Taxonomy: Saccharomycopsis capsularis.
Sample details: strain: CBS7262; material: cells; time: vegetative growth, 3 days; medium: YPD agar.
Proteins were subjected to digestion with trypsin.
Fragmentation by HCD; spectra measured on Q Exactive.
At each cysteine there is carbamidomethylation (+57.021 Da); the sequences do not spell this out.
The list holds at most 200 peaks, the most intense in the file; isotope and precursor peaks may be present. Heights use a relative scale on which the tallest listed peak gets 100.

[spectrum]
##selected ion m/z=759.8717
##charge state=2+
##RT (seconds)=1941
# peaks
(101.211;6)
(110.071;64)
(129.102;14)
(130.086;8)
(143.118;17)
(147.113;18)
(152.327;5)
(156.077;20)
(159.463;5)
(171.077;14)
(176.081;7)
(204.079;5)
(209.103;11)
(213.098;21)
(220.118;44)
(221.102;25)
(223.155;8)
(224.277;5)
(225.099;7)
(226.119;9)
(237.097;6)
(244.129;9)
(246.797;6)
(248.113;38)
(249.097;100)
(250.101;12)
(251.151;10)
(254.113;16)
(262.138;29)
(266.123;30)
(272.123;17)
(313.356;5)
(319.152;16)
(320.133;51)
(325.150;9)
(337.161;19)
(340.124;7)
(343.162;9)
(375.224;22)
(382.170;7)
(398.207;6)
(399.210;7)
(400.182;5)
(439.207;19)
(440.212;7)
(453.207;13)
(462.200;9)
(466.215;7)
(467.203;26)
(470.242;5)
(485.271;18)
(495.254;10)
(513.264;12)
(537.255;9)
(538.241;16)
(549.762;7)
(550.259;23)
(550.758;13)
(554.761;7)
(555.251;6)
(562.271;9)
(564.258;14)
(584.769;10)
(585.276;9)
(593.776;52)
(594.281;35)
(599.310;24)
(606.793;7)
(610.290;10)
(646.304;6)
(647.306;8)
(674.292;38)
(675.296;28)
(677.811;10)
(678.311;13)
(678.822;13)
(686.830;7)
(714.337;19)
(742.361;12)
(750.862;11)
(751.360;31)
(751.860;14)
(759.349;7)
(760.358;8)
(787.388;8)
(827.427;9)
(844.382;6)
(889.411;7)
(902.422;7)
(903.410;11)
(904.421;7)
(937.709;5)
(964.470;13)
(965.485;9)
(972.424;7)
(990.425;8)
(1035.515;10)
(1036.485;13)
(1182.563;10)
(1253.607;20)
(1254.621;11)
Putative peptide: QHAFAHIDSHLDK
Conf.: firm, 99%
Mods: none; Theoretical neutral mass: 1517.7375 Da; Matched intensity: 53%; Cleavages seen: 10 of 12; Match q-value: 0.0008; Neutral mass: 1517.729 Da
Annotated peaks: 147.113 = y1, 262.138 = y2, 375.224 = y3, 599.310 = y5, 714.337 = y6, 827.427 = y7, 964.470 = y8, 1035.515 = y9, 1182.563 = y10, 1253.607 = y11, 266.123 = b2, 337.161 = b3, 686.830 = b12²⁺, 129.102 = y1-H2O, 130.086 = y1-NH3, 244.129 = y2-H2O, 495.254 = y4-NH3, 248.113 = b2-H2O, 249.097 = b2-NH3, 319.152 = b3-H2O, 320.133 = b3-NH3, 466.215 = b4-H2O, 467.203 = b4-NH3, 537.255 = b5-H2O, 538.241 = b5-NH3, 787.388 = b7-H2O, 902.422 = b8-H2O, 903.410 = b8-NH3, 990.425 = b9-NH3, 564.258 = b10-NH3²⁺, 677.811 = b12-H2O²⁺, 678.311 = b12-NH3²⁺, 750.862 = p-H2O²⁺, 751.360 = p-NH3²⁺, 209.103 = HA internal, 223.155 = HI-CO internal, 225.099 = SH internal, 251.151 = HI internal, 340.124 = DSH internal, 453.207 = HIDS internal, 110.071 = imm(H), 250.101 = b2-NH3+i, 751.860 = p-NH3²⁺+i, 904.421 = b8-NH3+i